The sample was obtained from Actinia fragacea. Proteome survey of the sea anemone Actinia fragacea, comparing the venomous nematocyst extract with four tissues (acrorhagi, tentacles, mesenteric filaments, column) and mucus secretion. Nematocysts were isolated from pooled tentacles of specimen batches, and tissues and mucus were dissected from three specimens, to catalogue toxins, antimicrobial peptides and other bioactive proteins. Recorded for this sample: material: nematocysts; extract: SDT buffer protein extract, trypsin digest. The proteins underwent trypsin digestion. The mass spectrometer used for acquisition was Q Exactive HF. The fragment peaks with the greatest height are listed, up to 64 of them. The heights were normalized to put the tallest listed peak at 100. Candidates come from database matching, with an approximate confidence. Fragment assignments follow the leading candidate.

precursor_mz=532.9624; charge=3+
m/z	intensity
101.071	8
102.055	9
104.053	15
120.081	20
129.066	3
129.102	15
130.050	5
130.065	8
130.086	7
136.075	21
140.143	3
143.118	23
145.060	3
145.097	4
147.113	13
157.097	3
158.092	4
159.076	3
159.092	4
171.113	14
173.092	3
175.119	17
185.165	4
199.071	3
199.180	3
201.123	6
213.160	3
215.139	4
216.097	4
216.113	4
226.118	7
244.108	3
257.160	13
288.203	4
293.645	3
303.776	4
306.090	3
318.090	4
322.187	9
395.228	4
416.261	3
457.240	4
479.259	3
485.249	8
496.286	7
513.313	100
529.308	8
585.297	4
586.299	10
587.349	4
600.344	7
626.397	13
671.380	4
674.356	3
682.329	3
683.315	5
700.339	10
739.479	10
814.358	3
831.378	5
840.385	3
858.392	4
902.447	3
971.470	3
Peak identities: 513.31 is y4; 143.12 is a2; 175.12 is y1; 171.11 is b2; 626.40 is y5; 257.16 is y4++; 739.48 is y6; 102.06 is imm. E; 101.07 is imm. Q; 226.12 is PQ internal; 496.29 is y4-NH3; 201.12 is VT internal; 145.10 is TA-CO internal; 288.20 is y2; 457.24 is b5; 216.10 is SQ internal; 158.09 is y1-NH3; 858.39 is b9; 840.39 is b9-H2O; 173.09 is TA internal; 145.06 is GS internal; 416.26 is y3; 971.47 is b10
Putative peptide: AVTANEGSQLIPQIR (99%)
Mods: none | Formula: C68H117N21O23 | Calculated mass: 1595.8631 Da | Precursor mass error: +1.4 ppm | Cleavages seen: 8 of 14 | Source protein: NHP2-like protein 1 (LOC116304264, A0A6P8IUJ9) | Specificity: one end was not made by the enzyme | Stretches of unproven order: A1-V2, T3-N5, E6-Q9